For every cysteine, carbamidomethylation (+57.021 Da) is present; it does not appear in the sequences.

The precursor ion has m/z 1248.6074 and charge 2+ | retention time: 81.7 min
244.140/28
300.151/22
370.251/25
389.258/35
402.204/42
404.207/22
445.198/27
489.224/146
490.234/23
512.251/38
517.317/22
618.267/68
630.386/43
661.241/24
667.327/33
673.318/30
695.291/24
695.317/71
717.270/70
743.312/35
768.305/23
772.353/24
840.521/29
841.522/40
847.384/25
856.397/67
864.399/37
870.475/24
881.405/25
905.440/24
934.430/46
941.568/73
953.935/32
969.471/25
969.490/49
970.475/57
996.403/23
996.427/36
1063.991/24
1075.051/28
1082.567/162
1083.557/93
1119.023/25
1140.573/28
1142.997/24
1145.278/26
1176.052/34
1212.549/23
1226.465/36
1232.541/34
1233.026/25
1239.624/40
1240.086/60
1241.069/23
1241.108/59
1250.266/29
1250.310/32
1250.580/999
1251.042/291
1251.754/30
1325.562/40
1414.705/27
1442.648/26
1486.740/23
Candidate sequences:
1. LWEEHWDDDVTETPLIEQLK, high
PTMs: none | Calculated mass: 2495.1856 Da | Intensity explained: 14% | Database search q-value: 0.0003 | Neutral mass: 2495.200 Da | Order not shown by the fragments: L1-H5, T11-E12, P14-L15, I16-Q18, L19-K20
Assigned peaks:
630.386 → y5
840.521 → y7
941.568 → y8
695.317 → b5
881.405 → b6
996.427 → b7
1226.465 → b9
1325.562 → b10
1119.023 → b18 2+
667.327 → a5
1239.624 → p-H2O 2+
1240.086 → p-NH3 2+

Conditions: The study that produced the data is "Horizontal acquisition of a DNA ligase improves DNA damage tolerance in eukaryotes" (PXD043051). Organism(s): Adineta vaga. Experimental condition: material: whole animal soluble protein extract. Enzyme: trypsin. For these measurements the instrument was timsTOF Pro.